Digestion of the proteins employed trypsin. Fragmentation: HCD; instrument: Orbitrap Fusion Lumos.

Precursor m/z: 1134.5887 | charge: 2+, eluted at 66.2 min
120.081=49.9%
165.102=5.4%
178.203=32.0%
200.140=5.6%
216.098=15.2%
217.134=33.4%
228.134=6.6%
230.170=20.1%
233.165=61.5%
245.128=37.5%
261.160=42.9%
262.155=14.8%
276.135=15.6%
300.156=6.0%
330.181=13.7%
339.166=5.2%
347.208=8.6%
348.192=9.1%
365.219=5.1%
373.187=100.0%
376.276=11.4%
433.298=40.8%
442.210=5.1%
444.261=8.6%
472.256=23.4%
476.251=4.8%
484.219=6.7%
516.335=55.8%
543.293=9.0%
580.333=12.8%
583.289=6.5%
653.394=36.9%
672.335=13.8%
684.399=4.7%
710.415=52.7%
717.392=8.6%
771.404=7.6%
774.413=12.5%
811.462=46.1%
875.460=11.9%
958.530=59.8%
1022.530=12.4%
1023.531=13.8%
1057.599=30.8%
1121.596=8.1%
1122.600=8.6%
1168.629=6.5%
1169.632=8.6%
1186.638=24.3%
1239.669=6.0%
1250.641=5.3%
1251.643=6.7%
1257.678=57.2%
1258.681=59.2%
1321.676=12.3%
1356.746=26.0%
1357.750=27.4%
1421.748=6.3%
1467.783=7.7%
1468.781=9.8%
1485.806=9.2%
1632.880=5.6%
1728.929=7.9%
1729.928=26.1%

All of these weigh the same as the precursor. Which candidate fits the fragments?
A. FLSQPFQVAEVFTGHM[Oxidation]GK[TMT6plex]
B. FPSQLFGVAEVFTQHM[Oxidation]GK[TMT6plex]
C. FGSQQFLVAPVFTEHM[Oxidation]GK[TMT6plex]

Answer: A
Matches among the b and y ions: 13 for A, 6 for B and 5 for C.

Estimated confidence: high
Peak assignments:
mz,ion
376.276,y1
433.298,y2
580.333,y3
717.392,y4
774.413,y5
875.460,y6
1022.530,y7
1121.596,y8
1250.641,y9
1321.676,y10
261.160,b2
348.192,b3
476.251,b4
516.335,y3-CH4SO
653.394,y4-CH4SO
710.415,y5-CH4SO
811.462,y6-CH4SO
958.530,y7-CH4SO
1057.599,y8-CH4SO
1186.638,y9-CH4SO
1257.678,y10-CH4SO
1356.746,y11-CH4SO
1728.929,y14-CH4SO
330.181,b3-H2O
233.165,a2
300.156,VAE internal
373.187,QPF internal
472.256,PFQV internal
543.293,PFQVA internal
672.335,PFQVAE internal
120.081,imm(F)
230.170,tag ion
1023.531,y7 iso1
1122.600,y8 iso1
1251.643,y9 iso1
1258.681,y10-CH4SO iso1
1357.750,y11-CH4SO iso1